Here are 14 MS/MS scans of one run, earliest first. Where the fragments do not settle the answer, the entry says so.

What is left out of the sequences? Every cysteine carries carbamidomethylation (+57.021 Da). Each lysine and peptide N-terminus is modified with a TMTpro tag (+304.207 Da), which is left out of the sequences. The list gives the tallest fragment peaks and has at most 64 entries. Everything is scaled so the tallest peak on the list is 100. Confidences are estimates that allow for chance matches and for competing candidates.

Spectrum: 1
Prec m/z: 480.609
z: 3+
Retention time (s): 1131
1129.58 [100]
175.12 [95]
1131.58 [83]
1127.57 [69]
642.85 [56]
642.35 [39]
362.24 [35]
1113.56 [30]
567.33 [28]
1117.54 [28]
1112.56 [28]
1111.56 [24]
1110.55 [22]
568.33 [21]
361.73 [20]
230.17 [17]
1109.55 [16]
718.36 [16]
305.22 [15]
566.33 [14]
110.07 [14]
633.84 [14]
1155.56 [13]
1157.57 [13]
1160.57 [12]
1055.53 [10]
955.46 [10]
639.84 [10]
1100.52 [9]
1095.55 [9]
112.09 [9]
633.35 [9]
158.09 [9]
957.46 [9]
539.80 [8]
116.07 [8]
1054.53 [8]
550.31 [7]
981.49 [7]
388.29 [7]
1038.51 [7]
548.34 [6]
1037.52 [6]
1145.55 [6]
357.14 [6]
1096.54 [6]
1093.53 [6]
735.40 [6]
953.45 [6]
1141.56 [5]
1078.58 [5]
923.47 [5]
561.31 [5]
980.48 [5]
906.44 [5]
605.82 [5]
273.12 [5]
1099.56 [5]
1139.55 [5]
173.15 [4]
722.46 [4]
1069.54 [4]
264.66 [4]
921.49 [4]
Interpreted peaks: 175.12 (y1) | 362.24 (b1) | 567.33 (b6-NH3²⁺) | 361.73 (y3²⁺) | 718.36 (b5) | 305.22 (whole tag) | 112.09 (imm(R-NH3)) | 633.35 (b7²⁺) | 158.09 (y1-NH3) | 539.80 (y7²⁺) | 357.14 (int. PSGD) | 1078.58 (y7) | 273.12 (y2-NH3) | 722.46 (y3)
Top hit: GPSGDKDR (very likely, 90%)
Monoisotopic mass: 1438.8025 Da

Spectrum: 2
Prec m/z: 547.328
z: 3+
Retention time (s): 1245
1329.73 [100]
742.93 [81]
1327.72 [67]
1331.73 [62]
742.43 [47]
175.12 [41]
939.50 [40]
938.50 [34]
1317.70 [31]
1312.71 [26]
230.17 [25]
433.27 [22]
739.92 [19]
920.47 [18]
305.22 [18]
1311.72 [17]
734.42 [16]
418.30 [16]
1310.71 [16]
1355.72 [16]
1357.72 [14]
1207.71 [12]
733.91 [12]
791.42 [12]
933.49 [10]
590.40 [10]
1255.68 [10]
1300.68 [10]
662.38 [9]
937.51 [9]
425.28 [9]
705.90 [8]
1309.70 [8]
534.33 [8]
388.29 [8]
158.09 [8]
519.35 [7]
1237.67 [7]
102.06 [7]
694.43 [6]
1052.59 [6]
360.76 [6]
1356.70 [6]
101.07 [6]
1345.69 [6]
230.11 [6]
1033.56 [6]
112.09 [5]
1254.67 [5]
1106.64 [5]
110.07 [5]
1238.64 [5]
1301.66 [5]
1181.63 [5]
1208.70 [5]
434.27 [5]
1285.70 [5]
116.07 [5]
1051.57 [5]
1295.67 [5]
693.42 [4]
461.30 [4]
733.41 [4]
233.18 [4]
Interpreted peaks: 175.12 (y1) | 433.27 (b1) | 920.47 (b5) | 305.22 (whole tag) | 1207.71 (y7) | 791.42 (b4) | 590.40 (y2-NH3) | 662.38 (b3) | 425.28 (y4²⁺) | 534.33 (b2) | 158.09 (y1-NH3) | 102.06 (imm(E)) | 360.76 (y3²⁺) | 101.07 (imm(Q)) | 1033.56 (b6) | 112.09 (imm(R-NH3)) | 1106.64 (y6)
Top hit: QTQEEIKR (near certain, 99%)
Monoisotopic mass: 1638.9550 Da

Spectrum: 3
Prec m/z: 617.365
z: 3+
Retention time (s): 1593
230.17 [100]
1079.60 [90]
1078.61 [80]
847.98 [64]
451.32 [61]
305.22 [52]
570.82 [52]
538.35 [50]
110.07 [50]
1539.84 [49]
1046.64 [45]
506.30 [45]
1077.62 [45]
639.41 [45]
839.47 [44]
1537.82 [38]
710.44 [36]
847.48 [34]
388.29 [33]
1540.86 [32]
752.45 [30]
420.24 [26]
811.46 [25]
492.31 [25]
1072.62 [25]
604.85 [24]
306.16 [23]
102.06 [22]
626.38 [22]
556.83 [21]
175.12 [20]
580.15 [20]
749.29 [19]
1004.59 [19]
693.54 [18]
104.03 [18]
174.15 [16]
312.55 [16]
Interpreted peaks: 451.32 (y1) | 305.22 (whole tag) | 570.82 (b8²⁺) | 538.35 (y2) | 506.30 (b7²⁺) | 639.41 (y3) | 839.47 (y5) | 710.44 (y4) | 752.45 (b5-NH3) | 420.24 (y5²⁺) | 102.06 (imm(E))
Top hit: RGPPGLEEATSK (very likely, 90%)
Monoisotopic mass: 1849.0555 Da

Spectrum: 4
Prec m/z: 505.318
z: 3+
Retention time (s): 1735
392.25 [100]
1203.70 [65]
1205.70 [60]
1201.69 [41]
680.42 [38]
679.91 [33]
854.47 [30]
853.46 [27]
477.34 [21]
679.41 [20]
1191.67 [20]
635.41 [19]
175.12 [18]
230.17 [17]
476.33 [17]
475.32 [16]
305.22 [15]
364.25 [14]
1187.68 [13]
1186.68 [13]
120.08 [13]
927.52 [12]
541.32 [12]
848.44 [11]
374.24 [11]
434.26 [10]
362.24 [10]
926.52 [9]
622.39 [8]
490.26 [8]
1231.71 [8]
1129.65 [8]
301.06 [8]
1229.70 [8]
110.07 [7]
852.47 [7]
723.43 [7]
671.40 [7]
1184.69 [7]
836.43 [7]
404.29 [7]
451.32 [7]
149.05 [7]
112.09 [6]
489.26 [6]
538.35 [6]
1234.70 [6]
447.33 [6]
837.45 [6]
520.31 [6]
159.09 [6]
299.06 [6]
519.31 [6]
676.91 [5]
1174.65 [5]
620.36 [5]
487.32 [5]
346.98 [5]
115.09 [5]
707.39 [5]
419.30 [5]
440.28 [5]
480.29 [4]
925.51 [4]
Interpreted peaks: 635.41 (y3) | 475.32 (b2) | 305.22 (whole tag) | 120.08 (imm(F)) | 362.24 (b1) | 622.39 (b3) | 723.43 (b4) | 451.32 (y1) | 112.09 (imm(R-NH3)) | 538.35 (y2) | 447.33 (a2) | 520.31 (y6²⁺) | 440.28 (b5²⁺) | 480.29 (b6-NH3²⁺)
Top hit: GIFTRPSK (very likely, 90%)
Monoisotopic mass: 1512.9273 Da

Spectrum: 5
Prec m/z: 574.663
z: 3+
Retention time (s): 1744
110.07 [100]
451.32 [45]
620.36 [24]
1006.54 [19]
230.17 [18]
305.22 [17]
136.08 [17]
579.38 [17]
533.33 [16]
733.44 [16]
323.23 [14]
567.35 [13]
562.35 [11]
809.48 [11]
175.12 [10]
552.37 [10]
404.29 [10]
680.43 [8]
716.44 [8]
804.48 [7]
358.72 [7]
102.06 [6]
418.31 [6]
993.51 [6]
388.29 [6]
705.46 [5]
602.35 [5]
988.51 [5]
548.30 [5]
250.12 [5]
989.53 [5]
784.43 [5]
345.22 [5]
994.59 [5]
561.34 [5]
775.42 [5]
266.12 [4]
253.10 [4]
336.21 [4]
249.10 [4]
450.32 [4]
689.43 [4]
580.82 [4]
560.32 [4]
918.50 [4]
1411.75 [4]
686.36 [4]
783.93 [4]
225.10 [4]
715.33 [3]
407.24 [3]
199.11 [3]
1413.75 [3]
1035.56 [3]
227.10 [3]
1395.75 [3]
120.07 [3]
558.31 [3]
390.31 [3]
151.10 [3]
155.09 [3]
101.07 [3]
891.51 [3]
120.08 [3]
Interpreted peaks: 110.07 (imm(H)) | 451.32 (y1) | 620.36 (b3) | 1006.54 (b7) | 305.22 (whole tag) | 579.38 (y2) | 533.33 (b2) | 733.44 (b4) | 562.35 (y2-NH3) | 716.44 (y3) | 804.48 (b5) | 358.72 (y3²⁺) | 418.31 (b1) | 602.35 (b3-H2O) | 989.53 (y6) | 266.12 (int. HQ) | 253.10 (int. DH) | 918.50 (y5) | 225.10 (int. DH-CO) | 390.31 (a1) | 101.07 (imm(Q)) | 891.51 (b6)
Top hit: LDSLASDHQK (near certain, 99%)
Monoisotopic mass: 1720.9605 Da

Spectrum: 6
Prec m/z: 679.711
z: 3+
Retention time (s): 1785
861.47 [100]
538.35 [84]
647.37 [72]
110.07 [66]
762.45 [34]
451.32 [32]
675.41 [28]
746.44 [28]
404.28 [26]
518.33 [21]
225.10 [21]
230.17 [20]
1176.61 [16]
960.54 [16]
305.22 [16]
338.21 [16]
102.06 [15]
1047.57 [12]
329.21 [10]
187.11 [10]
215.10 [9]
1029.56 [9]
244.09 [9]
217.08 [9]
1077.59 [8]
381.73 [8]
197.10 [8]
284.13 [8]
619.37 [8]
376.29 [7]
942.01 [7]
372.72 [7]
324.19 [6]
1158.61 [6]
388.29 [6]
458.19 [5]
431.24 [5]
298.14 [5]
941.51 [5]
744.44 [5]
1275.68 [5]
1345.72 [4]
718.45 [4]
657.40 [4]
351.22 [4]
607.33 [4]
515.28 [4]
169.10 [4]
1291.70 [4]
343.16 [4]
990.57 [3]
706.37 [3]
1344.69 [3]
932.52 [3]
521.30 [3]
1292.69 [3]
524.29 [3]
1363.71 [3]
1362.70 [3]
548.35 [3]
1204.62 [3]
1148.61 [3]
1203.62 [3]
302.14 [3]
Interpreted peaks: 861.47 (b5) | 538.35 (y2) | 647.37 (b3) | 110.07 (imm(H)) | 762.45 (y4) | 451.32 (y1) | 675.41 (y3) | 746.44 (b4) | 404.28 (b1) | 518.33 (b2) | 225.10 (int. SH) | 1176.61 (b8) | 960.54 (b6) | 305.22 (whole tag) | 338.21 (y3²⁺) | 102.06 (imm(E)) | 1047.57 (b7) | 329.21 (y3-H2O²⁺) | 187.11 (int. VS) | 215.10 (int. VD) | 1029.56 (b7-H2O) | 244.09 (int. NE) | 217.08 (int. SE) | 1077.59 (y7) | 381.73 (y4²⁺) | 197.10 (int. SH-CO) | 284.13 (int. DVS-H2O) | 619.37 (a3) | 376.29 (a1) | 372.72 (y4-H2O²⁺) | 1158.61 (b8-H2O) | 744.44 (y4-H2O) | 1275.68 (b9) | 718.45 (a4) | 657.40 (y3-H2O) | 169.10 (int. VS-H2O) | 343.16 (int. NEV) | 990.57 (y6) | 1344.69 (b10-H2O) | 1148.61 (a8) | 302.14 (int. DVS)
Top hit: VNEVDVSEVSHSK (near certain, 99%)
Monoisotopic mass: 2036.1035 Da

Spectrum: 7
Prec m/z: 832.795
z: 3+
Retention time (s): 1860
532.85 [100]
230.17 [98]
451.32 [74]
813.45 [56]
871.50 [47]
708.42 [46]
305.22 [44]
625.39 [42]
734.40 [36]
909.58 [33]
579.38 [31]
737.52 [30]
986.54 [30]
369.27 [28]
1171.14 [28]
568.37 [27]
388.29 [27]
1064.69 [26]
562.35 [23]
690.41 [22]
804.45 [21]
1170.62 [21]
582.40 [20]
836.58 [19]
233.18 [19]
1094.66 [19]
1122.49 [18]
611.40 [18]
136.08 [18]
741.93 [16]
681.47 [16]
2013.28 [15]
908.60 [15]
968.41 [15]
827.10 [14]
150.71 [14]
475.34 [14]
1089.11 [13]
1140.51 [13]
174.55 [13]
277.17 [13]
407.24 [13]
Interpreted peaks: 532.85 (b4²⁺) | 451.32 (y1) | 813.45 (b9²⁺) | 871.50 (y4) | 708.42 (y3) | 305.22 (whole tag) | 625.39 (b6²⁺) | 579.38 (y2) | 737.52 (b1) | 369.27 (b1²⁺) | 568.37 (b5²⁺) | 1064.69 (b4) | 562.35 (y2-NH3) | 690.41 (y3-H2O) | 804.45 (b9-H2O²⁺) | 836.58 (b2) | 136.08 (imm(Y)) | 827.10 (parent-NH3³⁺) | 475.34 (b3²⁺)
Top hit: KVLDANTCDYEQK (near certain, 99%)
Monoisotopic mass: 2495.3512 Da

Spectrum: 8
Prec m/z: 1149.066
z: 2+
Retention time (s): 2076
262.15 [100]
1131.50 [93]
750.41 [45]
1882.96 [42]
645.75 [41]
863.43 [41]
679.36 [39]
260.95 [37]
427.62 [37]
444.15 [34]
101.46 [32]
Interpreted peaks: 262.15 (y2) | 750.41 (b5) | 863.43 (y7) | 679.36 (b4)
Top hit: ASESAPSGSPSATPLEFDSR (toss-up, 60%)

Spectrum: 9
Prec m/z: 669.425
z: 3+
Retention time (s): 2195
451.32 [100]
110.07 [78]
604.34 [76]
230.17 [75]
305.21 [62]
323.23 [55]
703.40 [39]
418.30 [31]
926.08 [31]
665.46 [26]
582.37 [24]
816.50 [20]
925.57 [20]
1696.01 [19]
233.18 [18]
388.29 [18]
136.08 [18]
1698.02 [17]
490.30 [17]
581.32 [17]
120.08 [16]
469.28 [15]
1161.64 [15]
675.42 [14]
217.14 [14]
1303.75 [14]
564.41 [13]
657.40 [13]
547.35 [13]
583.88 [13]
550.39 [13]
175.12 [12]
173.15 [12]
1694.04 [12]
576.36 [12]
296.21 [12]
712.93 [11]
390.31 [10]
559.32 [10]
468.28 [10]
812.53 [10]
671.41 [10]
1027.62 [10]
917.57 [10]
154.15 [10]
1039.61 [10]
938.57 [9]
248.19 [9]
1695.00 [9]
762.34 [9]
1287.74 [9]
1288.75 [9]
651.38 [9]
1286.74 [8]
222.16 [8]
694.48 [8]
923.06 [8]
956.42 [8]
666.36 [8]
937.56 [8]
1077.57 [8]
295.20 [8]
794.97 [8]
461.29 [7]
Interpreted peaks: 451.32 (y1) | 305.21 (whole tag) | 418.30 (b1) | 665.46 (y3) | 120.08 (imm(F)) | 564.41 (y2) | 547.35 (b4²⁺) | 712.93 (b7-H2O²⁺) | 390.31 (a1) | 812.53 (y4) | 671.41 (b6²⁺) | 1027.62 (y6) | 794.97 (y8²⁺)
Top hit: LKENTFTIK (near certain, 99%)
Monoisotopic mass: 2005.2393 Da

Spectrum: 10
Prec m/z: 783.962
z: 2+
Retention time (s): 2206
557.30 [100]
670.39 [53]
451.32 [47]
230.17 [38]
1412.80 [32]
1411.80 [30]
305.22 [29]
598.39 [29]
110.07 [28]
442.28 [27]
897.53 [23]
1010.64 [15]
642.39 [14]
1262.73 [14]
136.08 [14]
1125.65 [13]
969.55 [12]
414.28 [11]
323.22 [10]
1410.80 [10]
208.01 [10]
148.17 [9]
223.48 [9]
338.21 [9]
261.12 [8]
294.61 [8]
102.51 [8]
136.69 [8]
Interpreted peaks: 557.30 (b2) | 670.39 (b3) | 451.32 (y1) | 305.22 (whole tag) | 598.39 (y2) | 110.07 (imm(H)) | 442.28 (b1) | 897.53 (y5) | 1010.64 (y6) | 642.39 (a3) | 1125.65 (y7) | 969.55 (b6) | 414.28 (a1)
Top hit: HDIIGEFK (near certain, 99%)
Monoisotopic mass: 1565.9063 Da

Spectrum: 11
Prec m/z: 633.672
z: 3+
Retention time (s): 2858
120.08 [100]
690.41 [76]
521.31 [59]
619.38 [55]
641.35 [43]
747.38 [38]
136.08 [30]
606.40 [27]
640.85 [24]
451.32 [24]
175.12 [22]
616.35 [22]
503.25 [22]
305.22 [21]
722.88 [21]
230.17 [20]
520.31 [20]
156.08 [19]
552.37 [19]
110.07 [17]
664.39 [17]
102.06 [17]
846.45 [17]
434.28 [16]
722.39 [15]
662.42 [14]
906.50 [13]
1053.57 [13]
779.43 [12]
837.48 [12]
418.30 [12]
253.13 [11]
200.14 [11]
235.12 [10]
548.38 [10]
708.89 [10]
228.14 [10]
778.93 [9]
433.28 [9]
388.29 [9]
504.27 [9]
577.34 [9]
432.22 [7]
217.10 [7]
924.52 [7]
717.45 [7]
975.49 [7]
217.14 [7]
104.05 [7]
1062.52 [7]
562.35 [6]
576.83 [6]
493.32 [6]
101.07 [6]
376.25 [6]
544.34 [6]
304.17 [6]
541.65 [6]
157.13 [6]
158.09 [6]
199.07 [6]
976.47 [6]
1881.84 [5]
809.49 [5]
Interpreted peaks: 120.08 (imm(F)) | 690.41 (b5) | 619.38 (b4) | 747.38 (y6) | 175.12 (y1) | 616.35 (y5) | 503.25 (y4) | 305.22 (whole tag) | 102.06 (imm(E)) | 846.45 (y7) | 662.42 (a5) | 906.50 (b7-H2O) | 1053.57 (b8) | 837.48 (b6) | 418.30 (b1) | 432.22 (y3) | 924.52 (b7) | 975.49 (y8) | 104.05 (imm(M)) | 1062.52 (y9) | 562.35 (b3) | 101.07 (imm(Q)) | 544.34 (b3-H2O) | 304.17 (y2) | 158.09 (y1-NH3) | 809.49 (a6)
Top hit: LGSGAFSEVMLAQER (near certain, 99%)
Monoisotopic mass: 1897.9892 Da

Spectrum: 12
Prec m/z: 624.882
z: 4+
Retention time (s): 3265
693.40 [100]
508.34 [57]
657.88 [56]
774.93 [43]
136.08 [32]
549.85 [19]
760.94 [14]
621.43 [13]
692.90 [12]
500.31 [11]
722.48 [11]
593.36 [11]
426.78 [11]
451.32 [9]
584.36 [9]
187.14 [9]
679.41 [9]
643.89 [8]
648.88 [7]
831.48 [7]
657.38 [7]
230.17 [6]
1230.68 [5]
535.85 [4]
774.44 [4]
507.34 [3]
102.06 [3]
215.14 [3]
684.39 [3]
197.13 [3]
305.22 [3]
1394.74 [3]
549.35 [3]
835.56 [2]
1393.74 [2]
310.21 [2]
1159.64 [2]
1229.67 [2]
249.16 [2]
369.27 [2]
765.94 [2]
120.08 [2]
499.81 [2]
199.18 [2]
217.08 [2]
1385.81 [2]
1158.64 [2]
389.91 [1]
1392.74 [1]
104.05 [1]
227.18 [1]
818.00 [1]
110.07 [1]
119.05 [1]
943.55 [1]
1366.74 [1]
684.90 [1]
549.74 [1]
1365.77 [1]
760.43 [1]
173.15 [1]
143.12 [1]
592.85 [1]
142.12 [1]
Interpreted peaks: 693.40 (b7²⁺) | 508.34 (y2) | 657.88 (b6²⁺) | 774.93 (b8²⁺) | 136.08 (imm(Y)) | 549.85 (b4²⁺) | 621.43 (y3) | 500.31 (b3²⁺) | 722.48 (y4) | 593.36 (b5²⁺) | 426.78 (b2²⁺) | 451.32 (y1) | 584.36 (b5-H2O²⁺) | 187.14 (int. IT-CO) | 648.88 (b6-H2O²⁺) | 831.48 (b9²⁺) | 102.06 (imm(E)) | 215.14 (int. IT) | 684.39 (b7-H2O²⁺) | 197.13 (int. IT-H2O) | 305.22 (whole tag) | 835.56 (y5) | 369.27 (b1²⁺) | 120.08 (imm(F)) | 199.18 (int. LI-CO) | 217.08 (int. SE) | 1385.81 (b7) | 227.18 (int. LI)
Top hit: KDFVSEAYLITLGK (toss-up, 50%); or KDFVSEAYLLTLGK (toss-up, 50%)

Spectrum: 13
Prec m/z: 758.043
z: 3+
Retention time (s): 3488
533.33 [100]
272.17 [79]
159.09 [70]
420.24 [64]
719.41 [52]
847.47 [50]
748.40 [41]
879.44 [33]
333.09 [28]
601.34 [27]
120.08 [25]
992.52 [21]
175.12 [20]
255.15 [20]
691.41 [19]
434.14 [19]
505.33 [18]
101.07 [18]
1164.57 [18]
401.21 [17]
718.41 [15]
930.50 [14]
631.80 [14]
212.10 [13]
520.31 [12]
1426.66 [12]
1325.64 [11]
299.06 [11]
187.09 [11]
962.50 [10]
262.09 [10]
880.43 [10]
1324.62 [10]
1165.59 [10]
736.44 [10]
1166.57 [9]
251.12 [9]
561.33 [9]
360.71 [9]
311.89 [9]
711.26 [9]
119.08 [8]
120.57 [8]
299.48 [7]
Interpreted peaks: 533.33 (b2) | 272.17 (y2) | 159.09 (imm(W)) | 420.24 (b1) | 719.41 (b3) | 847.47 (b4) | 748.40 (y6) | 879.44 (y7) | 333.09 (int. CGD) | 601.34 (y5) | 120.08 (imm(F)) | 992.52 (y8) | 175.12 (y1) | 255.15 (y2-NH3) | 691.41 (a3) | 434.14 (int. TCGD) | 505.33 (a2) | 101.07 (imm(Q)) | 1164.57 (y10) | 401.21 (y3) | 930.50 (b5-H2O) | 262.09 (int. TC) | 1324.62 (y11)
Top hit: DLWQTCGDLMFSLEPR (near certain, 99%)
Monoisotopic mass: 2271.0989 Da

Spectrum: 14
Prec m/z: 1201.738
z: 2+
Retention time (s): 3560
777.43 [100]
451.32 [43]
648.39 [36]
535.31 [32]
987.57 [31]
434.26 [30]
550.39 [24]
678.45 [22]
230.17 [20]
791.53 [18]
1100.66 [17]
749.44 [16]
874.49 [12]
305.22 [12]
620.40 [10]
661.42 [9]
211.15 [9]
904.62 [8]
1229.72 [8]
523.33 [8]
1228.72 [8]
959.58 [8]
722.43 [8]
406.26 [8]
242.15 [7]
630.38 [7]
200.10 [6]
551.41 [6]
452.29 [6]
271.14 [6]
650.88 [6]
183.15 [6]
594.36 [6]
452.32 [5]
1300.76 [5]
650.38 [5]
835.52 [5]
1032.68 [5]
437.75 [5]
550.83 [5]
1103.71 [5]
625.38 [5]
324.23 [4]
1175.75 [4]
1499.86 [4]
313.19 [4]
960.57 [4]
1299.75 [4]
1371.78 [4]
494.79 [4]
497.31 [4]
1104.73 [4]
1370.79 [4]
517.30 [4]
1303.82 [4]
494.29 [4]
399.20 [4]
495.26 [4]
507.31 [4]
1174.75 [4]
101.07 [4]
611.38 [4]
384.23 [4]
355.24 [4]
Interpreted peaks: 777.43 (b4) | 451.32 (y1) | 648.39 (b3) | 535.31 (b2) | 987.57 (b6) | 434.26 (b1) | 550.39 (y2) | 678.45 (y3) | 791.53 (y4) | 1100.66 (b7) | 749.44 (a4) | 874.49 (b5) | 305.22 (whole tag) | 620.40 (a3) | 661.42 (y3-NH3) | 211.15 (int. PL) | 904.62 (y5) | 1229.72 (b8 M+1) | 523.33 (int. PLIQA) | 1228.72 (b8) | 959.58 (a6) | 406.26 (a1) | 242.15 (int. IQ) | 630.38 (b3-H2O) | 200.10 (int. QA) | 271.14 (int. QAA) | 183.15 (int. PL-CO) | 594.36 (int. PLIQAA) | 1300.76 (b9 M+1) | 1032.68 (y6) | 324.23 (int. PLI) | 1175.75 (y8 M+1) | 313.19 (int. IQA) | 1299.75 (b9) | 1370.79 (b10) | 517.30 (b2-H2O) | 399.20 (int. QAAQ) | 507.31 (a2) | 1174.75 (y8) | 101.07 (imm(Q)) | 384.23 (int. IQAA) | 355.24 (int. LIQ)
Top hit: ETLEPLIQAAQLLQVK (near certain, 99%)
Monoisotopic mass: 2401.4441 Da

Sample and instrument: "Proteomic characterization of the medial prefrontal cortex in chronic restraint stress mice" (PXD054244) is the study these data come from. This sample is of Mus musculus origin. Experimental condition: material: medial prefrontal cortex. Protein digestion was performed with trypsin. The instrument used was Orbitrap Fusion Lumos.